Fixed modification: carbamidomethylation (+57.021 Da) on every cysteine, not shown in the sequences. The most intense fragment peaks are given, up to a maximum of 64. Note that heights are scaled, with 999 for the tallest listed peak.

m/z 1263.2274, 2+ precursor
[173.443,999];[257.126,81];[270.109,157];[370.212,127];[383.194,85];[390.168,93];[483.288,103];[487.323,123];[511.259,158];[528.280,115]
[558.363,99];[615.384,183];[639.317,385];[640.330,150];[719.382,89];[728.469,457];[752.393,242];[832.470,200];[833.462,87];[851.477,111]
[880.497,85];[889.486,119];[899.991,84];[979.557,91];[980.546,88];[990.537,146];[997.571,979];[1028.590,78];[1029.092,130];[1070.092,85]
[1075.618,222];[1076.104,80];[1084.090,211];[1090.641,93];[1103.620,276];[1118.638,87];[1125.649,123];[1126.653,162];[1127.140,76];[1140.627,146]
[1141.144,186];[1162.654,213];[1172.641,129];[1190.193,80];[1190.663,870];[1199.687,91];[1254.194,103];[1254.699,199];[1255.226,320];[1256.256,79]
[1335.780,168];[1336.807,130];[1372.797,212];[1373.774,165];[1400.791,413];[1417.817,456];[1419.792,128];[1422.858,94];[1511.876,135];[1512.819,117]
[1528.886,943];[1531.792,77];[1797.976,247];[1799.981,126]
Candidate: RSAIGSFLGTLSPLKPGDLGAQIVK
How sure: confident, 99%
Formula: C114H193N31O33 | Calculated monoisotopic mass: 2524.4377 Da | Precursor error: +1.0 ppm | Organism: Fusobacterium nucleatum | Observed mass: 2524.440 Da | Residues the ladder does not order: R1-F7, P13-L14, P16-D18
Peak assignments: int GAQ (257.126), int PGD (270.109), int PGDL (383.194), y4 (487.323), y5 (558.363), y6 (615.384), b7 (719.382), y7 (728.469), b8 (832.470), b17-NH3^2+ (833.462), b9 (889.486), y10-H2O (979.557), y10-NH3 (980.546), b10 (990.537), y10 (997.571), b22^2+ (1084.090), b11 (1103.620), y11 (1125.649), y11 isotope (1126.653), b23^2+ (1140.627), a12 (1162.654), b12-H2O (1172.641), b24^2+ (1190.193), b12 (1190.663), p-NH3^2+ (1254.699), y13 (1335.780), a14 (1372.797), b14 (1400.791), b15-NH3 (1511.876), b15 (1528.886), b18 (1797.976)

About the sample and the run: Derived from Fusobacterium nucleatum subsp. nucleatum ATCC 23726. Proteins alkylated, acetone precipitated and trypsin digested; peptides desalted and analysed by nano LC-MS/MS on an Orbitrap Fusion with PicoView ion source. Experimental condition: strain: ATCC 23726. Protein digestion was performed with trypsin. Mass spectrometer: Orbitrap Fusion. Fragmentation method: HCD.